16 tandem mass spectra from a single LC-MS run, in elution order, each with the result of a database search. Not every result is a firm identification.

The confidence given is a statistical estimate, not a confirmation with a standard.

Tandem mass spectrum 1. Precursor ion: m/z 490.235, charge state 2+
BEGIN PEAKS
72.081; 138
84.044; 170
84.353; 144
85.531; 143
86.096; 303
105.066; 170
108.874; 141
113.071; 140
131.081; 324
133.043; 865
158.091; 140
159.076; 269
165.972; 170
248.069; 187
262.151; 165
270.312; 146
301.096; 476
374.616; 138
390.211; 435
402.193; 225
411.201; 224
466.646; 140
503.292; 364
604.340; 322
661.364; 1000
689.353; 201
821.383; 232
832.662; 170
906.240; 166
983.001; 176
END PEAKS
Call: ASC(+57.02)GTIQSR (confidence 99%)
Chemical formula: C37H66N14O15S
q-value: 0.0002
Peak annotations: 84.044 [immonium Q-NH3], 86.096 [immonium L/I], 131.081 [a2], 133.043 [immonium C(cam)], 158.091 [y1-NH3], 159.076 [b2], 248.069 [int SC(+57.02)], 262.151 [y2], 301.096 [b3-H2O], 390.211 [y3], 402.193 [y7-H2O++], 411.201 [y7++], 503.292 [y4], 604.340 [y5], 661.364 [y6], 821.383 [y7]

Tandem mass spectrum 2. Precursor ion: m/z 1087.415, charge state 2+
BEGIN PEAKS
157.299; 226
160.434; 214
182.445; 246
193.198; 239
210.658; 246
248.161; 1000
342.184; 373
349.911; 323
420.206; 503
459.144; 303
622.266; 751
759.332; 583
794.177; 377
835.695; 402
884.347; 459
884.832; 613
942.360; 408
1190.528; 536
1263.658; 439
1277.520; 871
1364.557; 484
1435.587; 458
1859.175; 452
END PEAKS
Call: AGYDGC(+57.02)DASSSTENHSDGDTK (confidence 90%)
Chemical formula: C83H124N26O41S
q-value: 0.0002
Peak annotations: 248.161 [y2], 420.206 [y4], 622.266 [y6], 759.332 [y7], 884.347 [y17++], 1277.520 [y12], 1364.557 [y13], 1435.587 [y14]

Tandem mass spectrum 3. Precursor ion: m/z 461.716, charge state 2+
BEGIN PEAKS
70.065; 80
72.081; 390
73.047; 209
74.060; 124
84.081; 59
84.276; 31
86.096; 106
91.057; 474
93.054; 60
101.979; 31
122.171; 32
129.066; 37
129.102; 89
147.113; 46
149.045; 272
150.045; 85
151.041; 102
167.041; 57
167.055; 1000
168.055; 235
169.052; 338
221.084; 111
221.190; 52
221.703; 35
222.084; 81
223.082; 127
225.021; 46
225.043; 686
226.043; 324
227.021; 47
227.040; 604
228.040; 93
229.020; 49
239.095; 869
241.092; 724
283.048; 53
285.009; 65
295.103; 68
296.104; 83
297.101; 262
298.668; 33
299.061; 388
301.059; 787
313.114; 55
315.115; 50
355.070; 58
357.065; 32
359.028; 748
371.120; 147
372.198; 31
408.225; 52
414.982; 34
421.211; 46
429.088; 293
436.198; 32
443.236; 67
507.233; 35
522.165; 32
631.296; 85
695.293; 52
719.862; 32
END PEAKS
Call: GAVGMAGM(+15.99)GR (confidence 85%)
Chemical formula: C35H63N13O12S2
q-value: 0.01
Peak annotations: 72.081 [immonium V], 129.066 [b2], 372.198 [y4-CH4SO], 436.198 [y4], 443.236 [y5-CH4SO], 507.233 [y5], 631.296 [y7-CH4SO], 695.293 [y7]

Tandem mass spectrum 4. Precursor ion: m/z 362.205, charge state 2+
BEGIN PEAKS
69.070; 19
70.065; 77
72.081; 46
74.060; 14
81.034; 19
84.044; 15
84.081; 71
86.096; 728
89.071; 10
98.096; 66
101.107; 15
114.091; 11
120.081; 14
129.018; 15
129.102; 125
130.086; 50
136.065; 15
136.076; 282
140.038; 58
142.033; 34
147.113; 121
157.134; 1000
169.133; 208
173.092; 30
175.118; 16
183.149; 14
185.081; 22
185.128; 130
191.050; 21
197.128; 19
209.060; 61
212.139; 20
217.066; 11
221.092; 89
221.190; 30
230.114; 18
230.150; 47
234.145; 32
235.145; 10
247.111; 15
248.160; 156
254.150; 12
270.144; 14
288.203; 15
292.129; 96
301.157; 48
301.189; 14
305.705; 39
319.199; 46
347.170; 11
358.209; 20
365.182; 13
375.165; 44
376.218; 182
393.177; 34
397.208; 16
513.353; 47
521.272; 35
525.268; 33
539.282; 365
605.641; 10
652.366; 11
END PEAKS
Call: AIYGATK (confidence 99%)
Chemical formula: C33H54N8O10
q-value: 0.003
Peak annotations: 74.060 [immonium T], 84.081 [immonium K-NH3], 86.096 [immonium L/I], 101.107 [immonium K], 129.102 [y1-H2O], 130.086 [y1-NH3], 136.076 [immonium Y], 147.113 [y1], 157.134 [a2], 173.092 [int AT], 185.128 [b2], 221.092 [int YG], 230.114 [int GAT], 230.150 [y2-H2O], 248.160 [y2], 270.144 [y5++], 292.129 [int YGA], 301.189 [y3-H2O], 319.199 [y3], 358.209 [y4-H2O], 376.218 [y4], 393.177 [int YGAT], 521.272 [y5-H2O], 539.282 [y5], 652.366 [y6]

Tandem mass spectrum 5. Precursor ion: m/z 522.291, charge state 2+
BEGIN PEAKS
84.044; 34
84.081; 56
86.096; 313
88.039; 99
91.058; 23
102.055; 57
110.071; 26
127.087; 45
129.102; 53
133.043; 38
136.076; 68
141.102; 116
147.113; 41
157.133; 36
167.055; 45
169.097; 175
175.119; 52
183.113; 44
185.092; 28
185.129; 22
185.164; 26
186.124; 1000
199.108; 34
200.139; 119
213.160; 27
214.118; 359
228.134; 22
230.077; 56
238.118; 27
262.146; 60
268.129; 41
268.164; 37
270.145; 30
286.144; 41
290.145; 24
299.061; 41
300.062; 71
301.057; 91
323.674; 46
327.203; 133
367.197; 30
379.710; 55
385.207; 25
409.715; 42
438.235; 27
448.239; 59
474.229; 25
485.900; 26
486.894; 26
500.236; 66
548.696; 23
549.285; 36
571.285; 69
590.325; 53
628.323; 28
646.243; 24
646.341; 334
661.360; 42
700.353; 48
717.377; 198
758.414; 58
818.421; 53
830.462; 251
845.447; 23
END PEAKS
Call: NVLAPTSVDK (confidence 99%)
Chemical formula: C45H78N12O16
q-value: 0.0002
Peak annotations: 84.081 [immonium K-NH3], 86.096 [immonium L/I], 88.039 [immonium D], 129.102 [y1-H2O], 141.102 [int AP-CO], 147.113 [y1], 157.133 [int LA-CO], 169.097 [int AP], 185.129 [int LA], 185.164 [int VL-CO], 186.124 [a2], 199.108 [int PT], 213.160 [int VL], 214.118 [b2], 270.145 [int APT], 323.674 [y6++], 327.203 [b3], 448.239 [y4], 500.236 [int PTSVD], 549.285 [y5], 646.341 [y6], 700.353 [y7-NH3], 717.377 [y7], 830.462 [y8]
Probable second peptide in the scan: LSSPATLNSR/2 at m/z 523.29, with 175.119 [y1], 385.207 [b4], 590.325 [y5], 661.360 [y6], 758.414 [y7], 845.447 [y8]

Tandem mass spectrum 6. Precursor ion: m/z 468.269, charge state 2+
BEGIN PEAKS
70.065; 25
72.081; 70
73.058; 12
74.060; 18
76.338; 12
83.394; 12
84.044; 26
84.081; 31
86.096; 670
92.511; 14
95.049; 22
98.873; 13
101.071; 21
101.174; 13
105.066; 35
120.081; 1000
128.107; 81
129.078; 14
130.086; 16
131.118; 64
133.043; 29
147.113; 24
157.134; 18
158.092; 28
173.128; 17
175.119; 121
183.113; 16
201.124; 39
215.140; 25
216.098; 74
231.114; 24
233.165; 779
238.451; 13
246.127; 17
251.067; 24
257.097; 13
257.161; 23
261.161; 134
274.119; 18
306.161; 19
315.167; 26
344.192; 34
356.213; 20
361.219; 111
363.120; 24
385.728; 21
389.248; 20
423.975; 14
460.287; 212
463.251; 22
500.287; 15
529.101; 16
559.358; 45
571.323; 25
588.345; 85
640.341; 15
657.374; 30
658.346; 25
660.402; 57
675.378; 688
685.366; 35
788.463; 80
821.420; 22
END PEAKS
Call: FLSQVSVR (confidence 99%)
Chemical formula: C42H70N12O12
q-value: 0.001
Peak annotations: 72.081 [immonium V], 84.044 [immonium Q-NH3], 86.096 [immonium L/I], 101.071 [immonium Q], 120.081 [immonium F], 158.092 [y1-NH3], 173.128 [int LS-CO], 175.119 [y1], 183.113 [int LS-H2O], 201.124 [int LS], 216.098 [int SQ], 233.165 [a2], 257.161 [y2-NH3], 261.161 [b2], 315.167 [int SQV], 344.192 [y3-NH3], 361.219 [y3], 385.728 [y7-H2O++], 460.287 [y4], 571.323 [y5-NH3], 588.345 [y5], 657.374 [y6-H2O], 658.346 [y6-NH3], 675.378 [y6], 788.463 [y7]

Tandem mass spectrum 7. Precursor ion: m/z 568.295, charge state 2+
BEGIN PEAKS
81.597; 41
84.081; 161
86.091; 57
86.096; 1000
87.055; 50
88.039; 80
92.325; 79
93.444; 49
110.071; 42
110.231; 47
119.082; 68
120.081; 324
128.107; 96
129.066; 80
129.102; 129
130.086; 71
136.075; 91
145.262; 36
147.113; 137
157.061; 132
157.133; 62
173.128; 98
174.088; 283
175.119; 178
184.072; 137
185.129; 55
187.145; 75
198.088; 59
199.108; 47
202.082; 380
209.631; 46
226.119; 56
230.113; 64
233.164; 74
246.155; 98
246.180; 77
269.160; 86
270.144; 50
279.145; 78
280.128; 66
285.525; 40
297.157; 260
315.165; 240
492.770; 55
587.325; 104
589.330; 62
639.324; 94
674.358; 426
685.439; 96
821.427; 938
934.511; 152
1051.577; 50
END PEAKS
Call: NSIFSNNLAR (confidence 99%)
Chemical formula: C48H78N16O16
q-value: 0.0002
Peak annotations: 86.096 [immonium L/I], 87.055 [a1], 120.081 [immonium F], 157.133 [int LA-CO], 174.088 [a2], 175.119 [y1], 184.072 [b2-H2O], 185.129 [int LA], 202.082 [b2], 246.155 [y2], 297.157 [b3-H2O], 315.165 [b3], 587.325 [y5], 674.358 [y6], 821.427 [y7], 934.511 [y8]

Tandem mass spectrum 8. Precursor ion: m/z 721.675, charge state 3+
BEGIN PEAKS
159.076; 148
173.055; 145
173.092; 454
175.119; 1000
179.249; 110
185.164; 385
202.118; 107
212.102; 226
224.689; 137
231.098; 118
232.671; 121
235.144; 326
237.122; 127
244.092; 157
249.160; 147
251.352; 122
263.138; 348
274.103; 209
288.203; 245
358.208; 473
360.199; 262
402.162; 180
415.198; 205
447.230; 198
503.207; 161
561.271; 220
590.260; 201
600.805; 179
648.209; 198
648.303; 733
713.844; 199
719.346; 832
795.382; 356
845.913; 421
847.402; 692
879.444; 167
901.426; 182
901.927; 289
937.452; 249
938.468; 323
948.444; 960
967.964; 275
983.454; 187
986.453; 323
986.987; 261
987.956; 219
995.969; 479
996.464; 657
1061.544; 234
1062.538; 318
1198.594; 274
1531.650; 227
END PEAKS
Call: ATGDQTYLDHLTQASNSGGAR (confidence 99%)
Chemical formula: C88H139N29O35
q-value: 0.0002
Peak annotations: 159.076 [int TG], 173.055 [int GD], 173.092 [b2], 175.119 [y1], 202.118 [a3], 212.102 [b3-H2O], 244.092 [int DQ], 274.103 [int TGD], 360.199 [y4], 402.162 [int TGDQ], 415.198 [y9-H2O++], 447.230 [y5], 561.271 [y6], 648.303 [y7], 713.844 [y14++], 719.346 [y8], 795.382 [y15++], 845.913 [y16++], 847.402 [y9], 901.426 [y17-NH3++], 901.927 [y17-NH3++ isotope], 948.444 [y10], 986.453 [b20-NH3++], 995.969 [y19++], 996.464 [y19++ isotope], 1061.544 [y11], 1198.594 [y12]

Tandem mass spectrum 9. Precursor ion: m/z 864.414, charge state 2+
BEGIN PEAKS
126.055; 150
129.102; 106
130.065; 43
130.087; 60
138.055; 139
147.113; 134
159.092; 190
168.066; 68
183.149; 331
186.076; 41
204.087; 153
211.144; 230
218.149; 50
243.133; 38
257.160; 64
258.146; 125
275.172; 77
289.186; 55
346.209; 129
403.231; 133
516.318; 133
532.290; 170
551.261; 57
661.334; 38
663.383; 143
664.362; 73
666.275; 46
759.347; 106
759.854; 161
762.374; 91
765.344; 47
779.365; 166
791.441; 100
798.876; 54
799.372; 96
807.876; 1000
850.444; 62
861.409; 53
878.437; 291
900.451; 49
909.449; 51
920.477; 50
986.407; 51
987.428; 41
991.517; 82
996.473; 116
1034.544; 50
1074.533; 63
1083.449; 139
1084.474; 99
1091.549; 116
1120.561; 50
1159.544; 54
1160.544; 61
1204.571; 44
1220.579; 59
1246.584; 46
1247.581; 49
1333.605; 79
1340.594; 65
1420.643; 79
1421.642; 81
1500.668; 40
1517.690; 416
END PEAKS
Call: IPPSSSYSFTEWAQK (confidence 99%)
Chemical formula: C80H114N18O25
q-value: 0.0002
Peak annotations: 129.102 [y1-H2O], 130.087 [y1-NH3], 147.113 [y1], 159.092 [immonium W], 183.149 [a2], 211.144 [b2], 257.160 [y2-H2O], 258.146 [y2-NH3], 275.172 [y2], 346.209 [y3], 532.290 [y4], 661.334 [y5], 759.347 [y13++], 759.854 [y13++ isotope], 762.374 [y6], 798.876 [y14-H2O++], 799.372 [y14-H2O++ isotope], 807.876 [y14++], 909.449 [y7], 996.473 [y8], 1159.544 [y9], 1160.544 [y9 isotope], 1246.584 [y10], 1247.581 [y10 isotope], 1333.605 [y11], 1420.643 [y12], 1421.642 [y12 isotope], 1500.668 [y13-NH3], 1517.690 [y13]

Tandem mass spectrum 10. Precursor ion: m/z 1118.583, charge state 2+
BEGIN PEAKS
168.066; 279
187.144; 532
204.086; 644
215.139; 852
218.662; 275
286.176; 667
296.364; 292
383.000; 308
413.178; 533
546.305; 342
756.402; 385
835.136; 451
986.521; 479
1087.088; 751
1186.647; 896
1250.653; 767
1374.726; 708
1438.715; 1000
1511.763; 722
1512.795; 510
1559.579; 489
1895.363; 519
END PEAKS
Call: TALVLYHGMPVYQSLQM(+15.99)LR (confidence 60%)
Peak annotations: 286.176 [b3], 986.521 [b9], 1250.653 [y10], 1374.726 [y12-CH4SO], 1438.715 [y12]

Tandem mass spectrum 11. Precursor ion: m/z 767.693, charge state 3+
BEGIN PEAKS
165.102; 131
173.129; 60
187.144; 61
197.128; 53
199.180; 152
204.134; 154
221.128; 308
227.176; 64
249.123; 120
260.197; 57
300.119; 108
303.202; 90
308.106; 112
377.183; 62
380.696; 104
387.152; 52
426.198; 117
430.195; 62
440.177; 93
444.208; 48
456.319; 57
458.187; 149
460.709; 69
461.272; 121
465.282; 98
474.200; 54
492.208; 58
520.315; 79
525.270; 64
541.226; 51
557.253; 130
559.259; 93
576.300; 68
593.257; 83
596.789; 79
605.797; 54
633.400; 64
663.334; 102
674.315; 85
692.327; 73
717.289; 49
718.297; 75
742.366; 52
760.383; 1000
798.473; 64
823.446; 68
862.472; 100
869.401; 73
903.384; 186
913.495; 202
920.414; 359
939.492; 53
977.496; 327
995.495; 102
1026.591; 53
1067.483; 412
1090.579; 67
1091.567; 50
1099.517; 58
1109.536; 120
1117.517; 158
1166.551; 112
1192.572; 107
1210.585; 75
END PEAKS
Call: TFQDTVDGGLTVFC(+57.02)PSDSAVGK (confidence 99%)
Chemical formula: C99H153N25O36S
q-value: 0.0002
Peak annotations: 204.134 [y2], 221.128 [a2], 249.123 [b2], 300.119 [int PSD], 303.202 [y3], 308.106 [int FC(+57.02)], 377.183 [b3], 380.696 [y8++], 387.152 [int PSDS], 444.208 [int QDTV], 458.187 [int PSDSA], 460.709 [y9++], 461.272 [y5], 474.200 [b4-H2O], 492.208 [b4], 557.253 [int PSDSAV], 576.300 [y6], 593.257 [b5], 663.334 [y7], 674.315 [b6-H2O], 692.327 [b6], 742.366 [y8-H2O], 760.383 [y8], 903.384 [b9-H2O], 920.414 [y9], 1067.483 [y10], 1117.517 [b11-H2O], 1166.551 [y11]

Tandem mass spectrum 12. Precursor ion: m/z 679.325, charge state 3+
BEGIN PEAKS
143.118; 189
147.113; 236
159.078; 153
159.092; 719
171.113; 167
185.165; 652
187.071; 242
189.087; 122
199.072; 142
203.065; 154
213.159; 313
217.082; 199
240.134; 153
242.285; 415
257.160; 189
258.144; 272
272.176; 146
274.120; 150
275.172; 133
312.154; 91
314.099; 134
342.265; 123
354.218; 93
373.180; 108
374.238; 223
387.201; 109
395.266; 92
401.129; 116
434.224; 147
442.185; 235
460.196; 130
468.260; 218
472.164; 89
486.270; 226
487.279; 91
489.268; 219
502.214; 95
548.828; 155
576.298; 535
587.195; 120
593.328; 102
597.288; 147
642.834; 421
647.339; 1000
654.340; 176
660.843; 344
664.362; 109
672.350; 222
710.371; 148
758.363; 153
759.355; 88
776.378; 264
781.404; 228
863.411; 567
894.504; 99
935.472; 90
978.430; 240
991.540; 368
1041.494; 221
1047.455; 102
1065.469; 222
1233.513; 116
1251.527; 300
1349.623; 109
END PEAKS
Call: VLWSWIGESDSEASDVQK (confidence 99%)
Chemical formula: C90H134N22O32
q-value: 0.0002
Peak annotations: 143.118 [int IG-CO], 147.113 [y1], 159.078 [int AS], 159.092 [immonium W], 171.113 [int IG], 185.165 [a2], 187.071 [int GE], 189.087 [int ES-CO], 199.072 [int ES-H2O], 203.065 [int SD], 213.159 [b2], 217.082 [int ES], 257.160 [y2-H2O], 258.144 [y2-NH3], 274.120 [int WS], 275.172 [y2], 374.238 [y3], 387.201 [int LWS], 442.185 [int WSW-H2O], 460.196 [int WSW], 468.260 [b4-H2O], 486.270 [b4], 489.268 [y4], 576.298 [y5], 647.339 [y6], 654.340 [b5-H2O], 672.350 [b5], 758.363 [y7-H2O], 759.355 [y7-NH3], 776.378 [y7], 863.411 [y8], 978.430 [y9], 1047.455 [y10-H2O], 1065.469 [y10], 1233.513 [y12-H2O], 1251.527 [y12]

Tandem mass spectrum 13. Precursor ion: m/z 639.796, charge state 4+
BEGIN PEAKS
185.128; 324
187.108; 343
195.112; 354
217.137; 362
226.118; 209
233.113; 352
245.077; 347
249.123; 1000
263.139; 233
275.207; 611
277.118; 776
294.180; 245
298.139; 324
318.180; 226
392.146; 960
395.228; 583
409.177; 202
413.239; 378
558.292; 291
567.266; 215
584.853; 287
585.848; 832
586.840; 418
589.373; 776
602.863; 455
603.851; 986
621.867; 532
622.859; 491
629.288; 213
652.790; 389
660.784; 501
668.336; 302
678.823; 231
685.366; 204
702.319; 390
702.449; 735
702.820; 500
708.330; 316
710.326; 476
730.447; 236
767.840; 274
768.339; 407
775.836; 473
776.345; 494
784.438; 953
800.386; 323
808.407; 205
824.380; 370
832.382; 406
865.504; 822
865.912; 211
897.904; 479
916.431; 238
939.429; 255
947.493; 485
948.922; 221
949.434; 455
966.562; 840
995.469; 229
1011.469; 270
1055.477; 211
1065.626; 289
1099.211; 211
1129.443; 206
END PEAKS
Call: GIFEDVTMIM(+15.99)VGDHGMVGTC(+57.02)DKK (confidence 35%); GIFEDVTM(+15.99)IMVGDHGMVGTC(+57.02)DKK (confidence 30%); GIFEDVTMIMVGDHGM(+15.99)VGTC(+57.02)DKK (confidence 20%)
Peak annotations (top candidate): 187.108 [y3-NH3++], 275.207 [y2], 318.180 [b3], 652.790 [y12++], 702.319 [y13++], 702.820 [y13++ isotope], 708.330 [y6], 775.836 [y14++], 776.345 [y14++ isotope], 800.386 [y15-CH4SO++], 832.382 [y15++], 897.904 [y16++], 939.429 [y17-H2O++], 995.469 [y9], 1055.477 [y19++]

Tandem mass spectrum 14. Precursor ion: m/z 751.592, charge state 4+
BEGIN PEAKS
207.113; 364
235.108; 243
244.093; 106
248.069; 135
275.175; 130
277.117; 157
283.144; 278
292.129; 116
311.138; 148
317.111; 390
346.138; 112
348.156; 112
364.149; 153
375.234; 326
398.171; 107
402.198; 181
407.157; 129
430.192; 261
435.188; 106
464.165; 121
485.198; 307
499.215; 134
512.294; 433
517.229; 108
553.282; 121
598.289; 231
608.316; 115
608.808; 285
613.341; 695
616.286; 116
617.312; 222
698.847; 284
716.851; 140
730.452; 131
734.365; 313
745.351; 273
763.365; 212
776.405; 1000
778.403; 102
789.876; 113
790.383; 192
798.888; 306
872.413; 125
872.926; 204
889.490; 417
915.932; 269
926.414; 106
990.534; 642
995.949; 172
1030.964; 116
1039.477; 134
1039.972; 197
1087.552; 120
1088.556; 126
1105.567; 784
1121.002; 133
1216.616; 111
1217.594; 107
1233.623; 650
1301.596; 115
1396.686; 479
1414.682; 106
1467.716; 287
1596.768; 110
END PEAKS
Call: SGGDLSVFYSC(+57.02)SFEAYQDTLYTHSLR (confidence 99%)
Chemical formula: C133H191N33O45S
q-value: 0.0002
From protein: Probable pectinesterase/pectinesterase inhibitor 20 (PME20, O22256)
Peak annotations: 207.113 [int SF-CO], 235.108 [int SF], 244.093 [int QD], 248.069 [int SC(+57.02)], 277.117 [int FE], 283.144 [int FY-CO], 292.129 [int YQ], 311.138 [int FY], 317.111 [b4], 346.138 [int SFE-H2O], 348.156 [int FEA], 364.149 [int SFE], 375.234 [y3], 398.171 [int FYS], 402.198 [a5], 407.157 [int YQD], 430.192 [b5], 435.188 [int SFEA], 499.215 [b6-H2O], 512.294 [y4], 517.229 [b6], 553.282 [y9++], 598.289 [b7-H2O], 608.316 [y10-H2O++], 608.808 [y10-NH3++], 613.341 [y5], 616.286 [b7], 617.312 [y10++], 698.847 [y11++], 734.365 [y12++], 745.351 [b8-H2O], 763.365 [b8], 776.405 [y6], 789.876 [y13-H2O++], 790.383 [y13-NH3++], 798.888 [y13++], 872.413 [y14++], 889.490 [y7], 915.932 [y15++], 926.414 [b9], 990.534 [y8], 995.949 [y16++], 1030.964 [y17-NH3++], 1039.477 [y17++], 1039.972 [y17++ isotope], 1087.552 [y9-H2O], 1088.556 [y9-NH3], 1105.567 [y9], 1121.002 [y18++], 1216.616 [y10-NH3], 1233.623 [y10], 1396.686 [y11], 1467.716 [y12], 1596.768 [y13]

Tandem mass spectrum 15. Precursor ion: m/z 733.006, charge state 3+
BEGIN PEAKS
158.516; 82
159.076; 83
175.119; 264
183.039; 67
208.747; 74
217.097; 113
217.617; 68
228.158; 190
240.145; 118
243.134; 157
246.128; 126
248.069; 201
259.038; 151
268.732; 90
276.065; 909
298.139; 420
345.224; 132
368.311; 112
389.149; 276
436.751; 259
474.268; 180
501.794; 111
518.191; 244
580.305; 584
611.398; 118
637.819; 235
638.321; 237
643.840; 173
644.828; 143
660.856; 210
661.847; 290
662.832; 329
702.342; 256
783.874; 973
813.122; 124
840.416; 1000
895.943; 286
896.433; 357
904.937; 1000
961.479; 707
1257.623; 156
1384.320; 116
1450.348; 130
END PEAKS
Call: DC(+57.02)LELYEDATDRLEEAVR (confidence 99%)
Chemical formula: C91H145N25O36S
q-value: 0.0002
Peak annotations: 175.119 [y1], 243.134 [int LE], 248.069 [a2], 276.065 [b2], 345.224 [y3], 389.149 [b3], 436.751 [y7++], 474.268 [y4], 518.191 [b4], 580.305 [y10++], 637.819 [y11++], 638.321 [y11++ isotope], 702.342 [y12++], 783.874 [y13++], 840.416 [y14++], 904.937 [y15++], 961.479 [y16++]

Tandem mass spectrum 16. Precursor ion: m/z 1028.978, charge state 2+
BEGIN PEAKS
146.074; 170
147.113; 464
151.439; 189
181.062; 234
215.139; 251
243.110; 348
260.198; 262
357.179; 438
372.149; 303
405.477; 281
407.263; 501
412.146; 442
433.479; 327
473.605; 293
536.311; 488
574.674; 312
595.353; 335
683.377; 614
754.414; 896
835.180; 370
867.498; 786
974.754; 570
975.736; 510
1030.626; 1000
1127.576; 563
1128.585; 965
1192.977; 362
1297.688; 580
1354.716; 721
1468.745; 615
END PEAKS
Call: QNEGC(+57.02)NGGLMEIAFEFIK (confidence 99%)
Chemical formula: C89H137N23O29S2
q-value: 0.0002
Peak annotations: 147.113 [y1], 243.110 [b2], 260.198 [y2], 372.149 [b3], 407.263 [y3], 412.146 [b4-NH3], 536.311 [y4], 683.377 [y5], 754.414 [y6], 867.498 [y7], 1127.576 [y9], 1297.688 [y11], 1354.716 [y12], 1468.745 [y13]

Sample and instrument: Apoplastic fluid or o-chlorophenol-extracted culture medium proteins (or gel pieces) reduced with TCEP, alkylated, Lys-C/trypsin digested, C18 desalted; flagellin digests extracted without trypsin. Nano-LC C18, Q Exactive DDA, HCD top10. Recorded for this sample: organism: Arabidopsis thaliana; strain: Columbia; material: native 2D gel piece of submerged culture medium; genotype: wild type; medium: B5 liquid medium with 1% sucrose; extract: in-gel Lys-C/trypsin digest. The digestion used trypsin. For these measurements the instrument was Q Exactive and fragmentation was done by HCD.